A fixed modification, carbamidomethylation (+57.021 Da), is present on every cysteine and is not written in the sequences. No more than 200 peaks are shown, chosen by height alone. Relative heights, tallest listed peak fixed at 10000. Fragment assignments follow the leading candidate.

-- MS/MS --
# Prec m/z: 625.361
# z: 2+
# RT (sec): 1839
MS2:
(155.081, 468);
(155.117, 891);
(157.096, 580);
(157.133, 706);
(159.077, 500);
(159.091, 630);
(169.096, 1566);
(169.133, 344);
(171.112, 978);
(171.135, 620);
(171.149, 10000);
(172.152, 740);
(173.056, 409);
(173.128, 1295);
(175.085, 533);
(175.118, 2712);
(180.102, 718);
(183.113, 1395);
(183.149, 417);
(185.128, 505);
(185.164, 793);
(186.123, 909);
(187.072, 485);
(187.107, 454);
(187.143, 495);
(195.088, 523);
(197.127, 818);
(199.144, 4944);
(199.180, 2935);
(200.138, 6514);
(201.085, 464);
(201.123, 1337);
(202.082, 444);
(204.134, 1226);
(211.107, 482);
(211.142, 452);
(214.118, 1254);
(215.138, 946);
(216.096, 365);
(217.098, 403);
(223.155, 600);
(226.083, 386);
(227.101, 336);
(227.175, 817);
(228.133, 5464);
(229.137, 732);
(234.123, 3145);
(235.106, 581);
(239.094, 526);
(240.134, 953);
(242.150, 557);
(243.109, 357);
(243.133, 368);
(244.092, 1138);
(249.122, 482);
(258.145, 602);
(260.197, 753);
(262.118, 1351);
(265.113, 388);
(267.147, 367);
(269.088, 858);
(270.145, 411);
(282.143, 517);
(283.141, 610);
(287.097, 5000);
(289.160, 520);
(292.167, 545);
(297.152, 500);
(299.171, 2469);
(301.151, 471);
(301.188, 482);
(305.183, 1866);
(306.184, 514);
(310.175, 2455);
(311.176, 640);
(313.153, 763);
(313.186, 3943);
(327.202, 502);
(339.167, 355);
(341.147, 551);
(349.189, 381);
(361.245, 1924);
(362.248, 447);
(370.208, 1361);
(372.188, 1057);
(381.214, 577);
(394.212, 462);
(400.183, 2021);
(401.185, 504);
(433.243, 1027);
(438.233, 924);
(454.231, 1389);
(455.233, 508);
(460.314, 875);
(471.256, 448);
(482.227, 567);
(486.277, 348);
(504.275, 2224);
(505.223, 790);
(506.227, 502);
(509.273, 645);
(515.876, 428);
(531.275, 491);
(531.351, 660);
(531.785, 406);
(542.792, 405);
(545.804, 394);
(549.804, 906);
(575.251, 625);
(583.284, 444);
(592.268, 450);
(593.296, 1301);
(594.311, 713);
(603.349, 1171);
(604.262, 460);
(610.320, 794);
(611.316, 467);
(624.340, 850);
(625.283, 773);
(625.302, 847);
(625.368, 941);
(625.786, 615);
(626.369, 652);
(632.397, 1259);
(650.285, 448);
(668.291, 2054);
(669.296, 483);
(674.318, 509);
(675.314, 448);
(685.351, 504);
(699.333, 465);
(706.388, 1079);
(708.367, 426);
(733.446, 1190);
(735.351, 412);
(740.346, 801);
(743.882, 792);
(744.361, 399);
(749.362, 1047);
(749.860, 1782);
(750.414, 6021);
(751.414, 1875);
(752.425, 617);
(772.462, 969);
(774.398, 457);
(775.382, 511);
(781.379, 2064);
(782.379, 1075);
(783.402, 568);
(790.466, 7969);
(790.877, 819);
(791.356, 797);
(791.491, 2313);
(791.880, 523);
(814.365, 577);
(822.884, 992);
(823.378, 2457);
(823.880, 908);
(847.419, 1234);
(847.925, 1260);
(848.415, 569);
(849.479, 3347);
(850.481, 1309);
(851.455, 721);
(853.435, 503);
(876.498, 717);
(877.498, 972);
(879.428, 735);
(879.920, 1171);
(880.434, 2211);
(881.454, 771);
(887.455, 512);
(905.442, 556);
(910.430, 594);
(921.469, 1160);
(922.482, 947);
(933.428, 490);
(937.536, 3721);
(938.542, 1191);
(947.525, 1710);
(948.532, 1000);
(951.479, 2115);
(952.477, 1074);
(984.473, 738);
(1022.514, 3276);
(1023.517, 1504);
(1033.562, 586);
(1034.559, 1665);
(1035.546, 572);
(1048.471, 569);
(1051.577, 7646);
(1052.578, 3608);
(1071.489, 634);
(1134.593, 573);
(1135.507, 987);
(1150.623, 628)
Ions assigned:
260.197  y2
361.245  y3
460.314  y4
531.351  y5
632.397  y6
733.446  y7
790.466  y8
937.536  y9
1051.577  y10
199.144  b2
313.186  b3
772.462  y8-18
1033.562  y10-18
1034.559  y10-17
171.149  a2
172.152  a2 isotope
362.248  y3 isotope
938.542  y9 isotope
1052.578  y10 isotope
Putative peptide: VVNFGTTAVTLK [0.99]
Share of listed intensity explained: 24% | Bond coverage: 9 of 11 | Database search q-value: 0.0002
Another precursor seems to contribute: DGNLVFVAGATGK, 2+, precursor 624.83. Ions: b2 173.056, y2 204.134, b3 287.097, y3 305.183, b4 400.183, y5 433.243, y6 504.275, y7 603.349, y8 750.414, y9 849.479

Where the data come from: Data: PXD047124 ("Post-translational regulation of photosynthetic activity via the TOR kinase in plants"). The material is from Nicotiana benthamiana. Experimental condition: material: leaf; treatment: biotin labelling; time: 30 min; extract: streptavidin enrichment of biotinylated proteins. Enzyme: trypsin. Fragmentation was carried out by HCD, with Q Exactive as the instrument.